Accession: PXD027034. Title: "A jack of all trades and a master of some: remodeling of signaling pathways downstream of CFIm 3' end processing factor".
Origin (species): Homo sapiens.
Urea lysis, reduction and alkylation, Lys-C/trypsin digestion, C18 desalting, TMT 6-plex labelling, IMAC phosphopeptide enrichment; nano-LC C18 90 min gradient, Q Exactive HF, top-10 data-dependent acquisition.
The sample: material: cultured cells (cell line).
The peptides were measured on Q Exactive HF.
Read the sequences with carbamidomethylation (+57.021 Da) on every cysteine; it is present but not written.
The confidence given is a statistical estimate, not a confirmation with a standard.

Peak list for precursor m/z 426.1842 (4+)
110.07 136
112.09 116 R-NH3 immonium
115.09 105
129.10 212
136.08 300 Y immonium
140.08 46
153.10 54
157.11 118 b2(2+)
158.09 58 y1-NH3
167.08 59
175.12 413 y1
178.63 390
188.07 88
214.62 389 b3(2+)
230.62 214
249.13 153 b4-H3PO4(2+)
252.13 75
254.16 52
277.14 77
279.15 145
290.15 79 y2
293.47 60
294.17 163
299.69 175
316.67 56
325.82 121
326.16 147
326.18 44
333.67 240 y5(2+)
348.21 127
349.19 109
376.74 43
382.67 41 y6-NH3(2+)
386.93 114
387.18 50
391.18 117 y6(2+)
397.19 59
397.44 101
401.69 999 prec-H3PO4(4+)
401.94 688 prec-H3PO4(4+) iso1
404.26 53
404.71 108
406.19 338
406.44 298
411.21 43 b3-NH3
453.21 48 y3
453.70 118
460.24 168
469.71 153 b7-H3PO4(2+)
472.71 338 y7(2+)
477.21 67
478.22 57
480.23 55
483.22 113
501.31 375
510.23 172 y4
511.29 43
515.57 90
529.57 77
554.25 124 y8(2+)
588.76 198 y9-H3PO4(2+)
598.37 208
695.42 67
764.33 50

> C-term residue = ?
Arginine, i.e. R.

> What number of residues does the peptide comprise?
Its length is 12 residues.

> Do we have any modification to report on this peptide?
Yes, it has phosphorylation on S4.

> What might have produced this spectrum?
{"RRDS(+79.97)YYDRGYDR": "99%"}

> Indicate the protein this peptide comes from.
Transformer-2 protein homolog alpha (TRA2A, Q13595), residues 233 to 244.

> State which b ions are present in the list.
b2 and b3.

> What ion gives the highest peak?
The ion prec-H3PO4(4+) accounts for m/z 401.69: the whole peptide after loss of phosphoric acid.

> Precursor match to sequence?
The calculated value is m/z 426.1837, and the resulting error is +1.2 ppm.